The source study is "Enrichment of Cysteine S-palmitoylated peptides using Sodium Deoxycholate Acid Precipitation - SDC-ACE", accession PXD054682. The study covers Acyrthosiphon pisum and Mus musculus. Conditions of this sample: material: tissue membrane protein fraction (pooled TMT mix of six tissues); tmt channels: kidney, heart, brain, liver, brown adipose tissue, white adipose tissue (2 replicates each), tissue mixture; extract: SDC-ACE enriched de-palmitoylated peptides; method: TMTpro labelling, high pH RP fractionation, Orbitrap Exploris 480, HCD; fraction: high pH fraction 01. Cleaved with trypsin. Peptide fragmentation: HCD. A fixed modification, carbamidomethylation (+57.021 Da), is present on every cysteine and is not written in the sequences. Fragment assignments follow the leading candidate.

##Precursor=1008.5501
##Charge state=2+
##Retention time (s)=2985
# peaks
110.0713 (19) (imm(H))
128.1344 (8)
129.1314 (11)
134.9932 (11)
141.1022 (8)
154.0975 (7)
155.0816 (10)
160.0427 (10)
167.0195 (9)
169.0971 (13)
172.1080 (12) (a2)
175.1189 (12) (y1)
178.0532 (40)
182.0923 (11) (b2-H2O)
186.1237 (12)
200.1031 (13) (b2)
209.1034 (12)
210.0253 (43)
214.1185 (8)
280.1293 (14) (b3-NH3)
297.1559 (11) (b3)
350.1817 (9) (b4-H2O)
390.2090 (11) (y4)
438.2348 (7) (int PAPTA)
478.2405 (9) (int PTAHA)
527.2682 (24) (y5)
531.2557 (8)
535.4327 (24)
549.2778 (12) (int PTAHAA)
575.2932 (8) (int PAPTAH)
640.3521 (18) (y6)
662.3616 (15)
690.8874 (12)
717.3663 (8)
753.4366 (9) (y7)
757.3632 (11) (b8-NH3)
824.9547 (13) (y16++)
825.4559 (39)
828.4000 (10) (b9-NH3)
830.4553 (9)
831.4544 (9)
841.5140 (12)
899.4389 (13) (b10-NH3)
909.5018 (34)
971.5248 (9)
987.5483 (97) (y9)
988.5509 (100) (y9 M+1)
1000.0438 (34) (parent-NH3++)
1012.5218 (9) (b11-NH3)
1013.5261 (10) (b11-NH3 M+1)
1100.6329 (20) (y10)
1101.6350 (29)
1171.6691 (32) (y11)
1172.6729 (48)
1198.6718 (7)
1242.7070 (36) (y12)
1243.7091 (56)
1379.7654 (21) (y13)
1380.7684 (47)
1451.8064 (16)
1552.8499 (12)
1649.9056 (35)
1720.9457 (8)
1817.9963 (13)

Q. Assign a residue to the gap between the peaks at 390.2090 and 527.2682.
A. The spacing comes out at 137.0592. That corresponds to histidine (H), residue mass 137.0589.

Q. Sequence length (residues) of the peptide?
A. Residue count: 20.

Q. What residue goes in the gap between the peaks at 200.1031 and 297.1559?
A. The match is proline (P): gap 97.0528, residue mass 97.0528.

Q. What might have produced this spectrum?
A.
1) QAPAPTAHAALPHLLHASGR, 99%

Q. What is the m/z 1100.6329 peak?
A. m/z 1100.6329 represents y10, namely the last 10 residues (LPHLLHASGR), charge 1+.

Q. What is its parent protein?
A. Fatty acid synthase (Fasn, P19096, Mus musculus), residues 410 to 429.

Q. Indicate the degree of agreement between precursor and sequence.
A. m/z calculated: 1008.5479. Resulting error: +2.1 ppm.

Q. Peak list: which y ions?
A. y1, y4, y5, y6, y7, y9, y10, y11, y12, y13 and y16.